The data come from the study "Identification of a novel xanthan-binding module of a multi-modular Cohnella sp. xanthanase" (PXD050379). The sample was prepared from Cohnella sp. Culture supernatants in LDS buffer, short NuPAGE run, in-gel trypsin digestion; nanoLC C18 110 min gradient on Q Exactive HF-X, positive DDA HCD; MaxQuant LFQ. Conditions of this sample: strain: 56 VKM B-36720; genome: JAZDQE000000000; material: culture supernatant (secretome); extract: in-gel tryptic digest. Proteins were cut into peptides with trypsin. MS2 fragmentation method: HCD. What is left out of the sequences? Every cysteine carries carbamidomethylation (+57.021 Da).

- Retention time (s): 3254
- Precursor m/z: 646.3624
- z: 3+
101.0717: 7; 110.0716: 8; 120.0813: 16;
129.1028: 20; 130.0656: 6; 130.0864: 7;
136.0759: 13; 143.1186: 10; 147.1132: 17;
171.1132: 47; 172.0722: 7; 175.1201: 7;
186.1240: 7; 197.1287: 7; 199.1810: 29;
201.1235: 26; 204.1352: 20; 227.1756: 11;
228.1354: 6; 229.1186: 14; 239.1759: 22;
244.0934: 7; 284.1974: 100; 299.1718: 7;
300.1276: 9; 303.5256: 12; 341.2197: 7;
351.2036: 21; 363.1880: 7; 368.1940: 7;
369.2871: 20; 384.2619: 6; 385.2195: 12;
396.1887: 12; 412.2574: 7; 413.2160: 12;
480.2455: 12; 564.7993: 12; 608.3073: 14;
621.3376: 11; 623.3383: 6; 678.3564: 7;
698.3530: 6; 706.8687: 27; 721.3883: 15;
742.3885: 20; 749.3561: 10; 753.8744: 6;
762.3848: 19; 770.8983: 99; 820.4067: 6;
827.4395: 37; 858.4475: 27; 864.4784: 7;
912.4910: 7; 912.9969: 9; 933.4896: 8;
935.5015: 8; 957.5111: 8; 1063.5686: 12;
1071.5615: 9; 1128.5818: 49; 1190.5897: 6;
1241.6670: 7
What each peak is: y1 +K at 147.1132, y2 +G at 204.1352, y3 +F at 351.2036, y4 +E at 480.2455, y5 +Q at 608.3073, y6 +L at 721.3883, y7 +H at 858.4475, y8 +V at 957.5111, y9 +N at 1071.5615, y10 +G at 1128.5818, y10^2 at 564.7993, y11 +I at 1241.6670, y11^2 at 621.3376, y12^2 +N at 678.3564, y13^2 +G at 706.8687, y14^2 +A at 742.3885, y15^2 +G at 770.8983, y16^2 +I at 827.4395, y18^2 +GL at 912.4910, b2 +IG at 171.1132, b3 +L at 284.1974, y1-H2O at 129.1028, y1-NH3 at 130.0864, y2-H2O at 186.1240, y13-NH3^2 at 698.3530, y15-NH3^2 at 762.3848, a2 at 143.1186, internal GN at 172.0722, internal LI-CO at 199.1810, internal LI at 227.1756, internal NI at 228.1354, internal IGAG at 299.1718, internal GLIG at 341.2197, immonium Q at 101.0717, immonium H at 110.0716, immonium F at 120.0813, y18^2 13C at 912.9969
Assignment: IGLIGAGNIGNVHLQEFGK, probability 0.99
Mods: none
Share of listed intensity explained: 73%
Precursor neutral mass: 1936.065 Da
Order not shown by the fragments: none